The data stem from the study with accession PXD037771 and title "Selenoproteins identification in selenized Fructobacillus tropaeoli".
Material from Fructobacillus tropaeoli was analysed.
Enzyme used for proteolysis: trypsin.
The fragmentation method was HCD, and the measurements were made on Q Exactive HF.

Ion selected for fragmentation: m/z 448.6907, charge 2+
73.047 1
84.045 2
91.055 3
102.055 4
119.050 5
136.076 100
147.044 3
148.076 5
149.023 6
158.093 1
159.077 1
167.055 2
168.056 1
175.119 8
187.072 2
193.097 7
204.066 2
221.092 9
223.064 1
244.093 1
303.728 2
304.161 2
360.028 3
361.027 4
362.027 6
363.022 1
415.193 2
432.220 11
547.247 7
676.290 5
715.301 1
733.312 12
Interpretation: YGEDQER
Posterior probability: 0.99
Precursor error: -0.4 ppm
Matched intensity: 80%
Bonds covered: 6 of 6
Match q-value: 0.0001
Source protein: Small ribosomal subunit protein uS8 (rpsH, A0A3F3HFK0)
Position in protein: 66-72
Taxon: Fructobacillus tropaeoli
Order not fixed by the main ion series: none
Matched peaks:
y1 175.119
y2 304.161
y3 432.220
y4 547.247
y5 676.290
y6 733.312
b2 221.092
y1-NH3 158.093
y3-NH3 415.193
y6-H2O 715.301
a2 193.097
internal GE-CO 159.077
internal GE 187.072
internal DQ 244.093
imm E-H2O 84.045
imm E 102.055
imm Y 136.076